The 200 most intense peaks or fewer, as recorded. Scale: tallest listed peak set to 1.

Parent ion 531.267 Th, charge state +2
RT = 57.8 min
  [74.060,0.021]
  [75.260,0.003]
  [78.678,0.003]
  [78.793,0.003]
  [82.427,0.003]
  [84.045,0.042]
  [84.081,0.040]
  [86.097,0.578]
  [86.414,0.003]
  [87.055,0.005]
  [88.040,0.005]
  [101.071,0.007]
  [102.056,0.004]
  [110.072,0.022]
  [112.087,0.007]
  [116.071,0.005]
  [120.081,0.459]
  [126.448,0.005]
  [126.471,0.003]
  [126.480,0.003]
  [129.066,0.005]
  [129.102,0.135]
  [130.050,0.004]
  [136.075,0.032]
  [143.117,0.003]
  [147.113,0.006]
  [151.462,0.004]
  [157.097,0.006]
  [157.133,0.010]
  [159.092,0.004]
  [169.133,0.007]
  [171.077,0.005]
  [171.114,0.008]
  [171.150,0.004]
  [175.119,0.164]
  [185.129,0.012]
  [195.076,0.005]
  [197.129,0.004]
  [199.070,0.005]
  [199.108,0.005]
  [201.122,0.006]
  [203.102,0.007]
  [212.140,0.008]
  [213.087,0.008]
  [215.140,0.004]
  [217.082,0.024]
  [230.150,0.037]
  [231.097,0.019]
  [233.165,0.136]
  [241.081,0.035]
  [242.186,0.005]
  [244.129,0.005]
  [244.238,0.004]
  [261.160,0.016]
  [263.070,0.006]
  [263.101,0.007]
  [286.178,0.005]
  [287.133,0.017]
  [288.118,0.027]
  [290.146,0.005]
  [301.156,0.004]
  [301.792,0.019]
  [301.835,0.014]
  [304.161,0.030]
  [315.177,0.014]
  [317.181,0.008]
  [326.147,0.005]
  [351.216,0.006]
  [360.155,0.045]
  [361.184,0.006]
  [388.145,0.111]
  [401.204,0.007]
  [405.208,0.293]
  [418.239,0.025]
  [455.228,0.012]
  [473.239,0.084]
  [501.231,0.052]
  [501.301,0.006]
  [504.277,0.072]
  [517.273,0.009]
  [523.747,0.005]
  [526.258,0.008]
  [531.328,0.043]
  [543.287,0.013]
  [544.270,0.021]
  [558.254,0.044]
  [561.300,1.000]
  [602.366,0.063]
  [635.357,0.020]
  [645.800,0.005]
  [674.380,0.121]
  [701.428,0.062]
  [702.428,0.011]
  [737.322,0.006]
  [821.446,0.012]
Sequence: [-17.0265]-QEFIGVTER
Match confidence: 99%
Theoretical neutral mass: 1060.5189 Da
Source protein: RNA helicase (SMACR_04342, A0A8S9A3V3)
Measured neutral mass: 1060.519 Da
Order taken from the database: Q1-E2
Annotated peaks: 74.060 -> Imm-T, 84.045 -> a1, 86.097 -> Imm-L/I, 101.071 -> Imm-Q, 102.056 -> Imm-E, 112.087 -> Imm-R-NH3, 120.081 -> Imm-F, 129.102 -> int. GV-CO, 143.117 -> int. IG-CO, 157.097 -> int. GV, 171.114 -> int. IG, 175.119 -> y1, 201.122 -> int. VT, 203.102 -> int. TE-CO, 213.087 -> a2, 231.097 -> int. TE, 233.165 -> int. FI-CO, 241.081 -> b2, 244.129 -> y4-NH3(2+), 261.160 -> int. FI, 287.133 -> y2-NH3, 304.161 -> y2, 360.155 -> a3, 388.145 -> b3, 405.208 -> y3, 473.239 -> a4, 501.231 -> b4, 504.277 -> y4, 543.287 -> y5-H2O, 544.270 -> y5-NH3, 558.254 -> b5, 561.300 -> y5, 674.380 -> y6, 821.446 -> y7

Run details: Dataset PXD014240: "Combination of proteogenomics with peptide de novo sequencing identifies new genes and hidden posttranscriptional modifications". The biological material was derived from Sordaria macrospora. Sample details: strain: R19027 (wild type); genotype: wild type; genome: PRJNA391581; material: mycelium; time: 7 days; medium: BMM liquid medium; method: trypsin digestion, pH 8. Digested with trypsin.